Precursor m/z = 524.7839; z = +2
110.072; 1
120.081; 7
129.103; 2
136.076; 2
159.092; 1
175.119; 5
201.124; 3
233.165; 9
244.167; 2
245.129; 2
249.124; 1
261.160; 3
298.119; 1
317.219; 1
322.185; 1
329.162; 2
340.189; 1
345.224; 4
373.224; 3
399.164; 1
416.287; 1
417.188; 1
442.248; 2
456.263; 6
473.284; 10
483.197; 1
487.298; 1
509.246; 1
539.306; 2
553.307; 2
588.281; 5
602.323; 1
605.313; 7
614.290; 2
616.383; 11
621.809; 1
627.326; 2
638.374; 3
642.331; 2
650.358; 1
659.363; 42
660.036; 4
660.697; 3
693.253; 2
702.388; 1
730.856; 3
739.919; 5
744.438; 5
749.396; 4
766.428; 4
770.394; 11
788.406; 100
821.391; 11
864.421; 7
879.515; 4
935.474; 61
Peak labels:
175.119	y1
345.224	y3
473.284	y4
659.363	y5
788.406	y6
935.474	y7
261.160	b2
642.331	y5-17
770.394	y6-18
233.165	a2
120.081	imm. F
159.092	imm. W
First choice: LFEWQGIR
Probability correct: 99%
PTMs: none
Chemical formula: C50H73N13O12
Precursor error: +2.9 ppm
Cleavages seen: 6 of 7
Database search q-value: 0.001
Taxon: Toxoplasma gondii
Observed mass: 1047.553 Da
Residues the ladder does not order: G6-I7

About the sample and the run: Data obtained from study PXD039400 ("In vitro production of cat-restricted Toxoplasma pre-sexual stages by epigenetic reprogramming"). The study's record names Homo sapiens and Toxoplasma gondii RH. The sample: strain: RH AP2XII-1 mAID / AP2XI-2 mAID; material: infected human foreskin fibroblast cells; genotype: AP2XII-1 and AP2XI-2 conditional double knockdown (auxin-inducible degron); treatment: indole-3-acetic acid (AP2 depletion); time: 48 h; medium: DMEM with 10% fetal bovine serum. The proteins were cleaved with trypsin. The data come from Q Exactive HF.